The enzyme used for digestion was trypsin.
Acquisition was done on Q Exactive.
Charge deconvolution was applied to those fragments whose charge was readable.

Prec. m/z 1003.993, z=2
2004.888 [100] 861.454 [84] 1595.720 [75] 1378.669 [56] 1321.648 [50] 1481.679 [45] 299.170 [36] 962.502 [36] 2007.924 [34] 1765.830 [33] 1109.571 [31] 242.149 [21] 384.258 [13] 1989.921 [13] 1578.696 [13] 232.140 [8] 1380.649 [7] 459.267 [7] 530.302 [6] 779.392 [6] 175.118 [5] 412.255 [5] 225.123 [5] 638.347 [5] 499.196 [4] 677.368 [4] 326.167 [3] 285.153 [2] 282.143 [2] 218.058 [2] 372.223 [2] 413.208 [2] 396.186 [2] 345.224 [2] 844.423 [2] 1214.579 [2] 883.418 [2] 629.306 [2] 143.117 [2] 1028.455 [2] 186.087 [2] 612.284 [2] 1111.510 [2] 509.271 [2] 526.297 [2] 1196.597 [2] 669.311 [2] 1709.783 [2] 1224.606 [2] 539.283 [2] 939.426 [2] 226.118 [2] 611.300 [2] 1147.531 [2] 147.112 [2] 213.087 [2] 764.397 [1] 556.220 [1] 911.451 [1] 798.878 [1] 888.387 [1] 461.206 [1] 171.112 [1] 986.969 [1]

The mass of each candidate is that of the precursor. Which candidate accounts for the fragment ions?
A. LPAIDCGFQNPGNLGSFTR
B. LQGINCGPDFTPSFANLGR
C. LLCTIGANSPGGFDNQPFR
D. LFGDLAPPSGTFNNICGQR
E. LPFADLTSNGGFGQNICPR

Option B: LQGINCGPDFTPSFANLGR. Looking at matched b and y ions, we get 1 for A, 22 for B, 1 for C, 1 for D and 1 for E.

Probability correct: 99%
Peak identities: y8 861.45, y15 1595.72, y13 1378.67, y12 1321.65, y14 1481.68, b3 299.17, y9 962.50, y17 1765.83, y10 1109.57, b2 242.15, a4 384.26, y15-NH3 1578.70, y2 232.14, y4 459.27, y5 530.30, y1 175.12, b4 412.26, b2-NH3 225.12, y6 677.37, internal-GIN 285.15, b3-NH3 282.14, internal-NC 218.06, y3 345.22, y8-NH3 844.42, y17^2 883.42, b6 629.31, internal-GI-CO 143.12, b10-NH3 1028.46, internal-QG 186.09, b6-NH3 612.28, b5-NH3 509.27, b5 526.30, y11 1224.61, b6-H2O 611.30, internal-PD 213.09, y7 764.40, internal-GI 171.11